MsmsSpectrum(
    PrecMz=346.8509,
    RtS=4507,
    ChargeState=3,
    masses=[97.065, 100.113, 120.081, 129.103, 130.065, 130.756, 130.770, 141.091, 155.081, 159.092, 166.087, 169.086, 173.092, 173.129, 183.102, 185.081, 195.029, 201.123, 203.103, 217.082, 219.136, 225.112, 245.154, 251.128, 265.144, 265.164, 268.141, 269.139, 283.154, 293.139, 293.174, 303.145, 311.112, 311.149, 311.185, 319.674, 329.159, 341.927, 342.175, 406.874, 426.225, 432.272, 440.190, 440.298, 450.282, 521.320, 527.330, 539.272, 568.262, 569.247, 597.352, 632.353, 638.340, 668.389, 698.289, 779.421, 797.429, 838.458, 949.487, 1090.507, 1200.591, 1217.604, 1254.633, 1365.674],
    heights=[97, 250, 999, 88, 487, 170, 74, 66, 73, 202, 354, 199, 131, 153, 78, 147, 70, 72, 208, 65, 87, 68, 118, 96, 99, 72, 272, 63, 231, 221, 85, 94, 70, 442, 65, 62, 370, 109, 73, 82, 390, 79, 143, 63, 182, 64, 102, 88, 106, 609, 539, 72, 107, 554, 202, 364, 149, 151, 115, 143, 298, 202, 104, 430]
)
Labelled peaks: 120.081 is immonium F, 166.087 is y1, 173.092 is a2, 303.145 is y2, 319.674 is y5^2, 539.272 is y4, 638.340 is y5, 838.458 is y7, 949.487 is y8-18
Match: AESLVHVHF [very strong, 99%]
PTMs: none
Backbone bonds with an ion: 5 of 8
From protein: Sterol regulatory element-binding protein cleavage-activating protein (SCAP, Q12770)
Location: 268-276
Species: Homo sapiens
Neutral mass: 1037.531 Da
Residues the ladder does not order: A1-E2, S3-L4, H6-V7

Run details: Sample from Homo sapiens. Sample conditions: material: xenograft tumor from NSG mouse; clinical group: acute myeloid leukemia; extract: MHC class I peptides. There was no protease digestion in this experiment. Analysis was carried out on Q Exactive HF.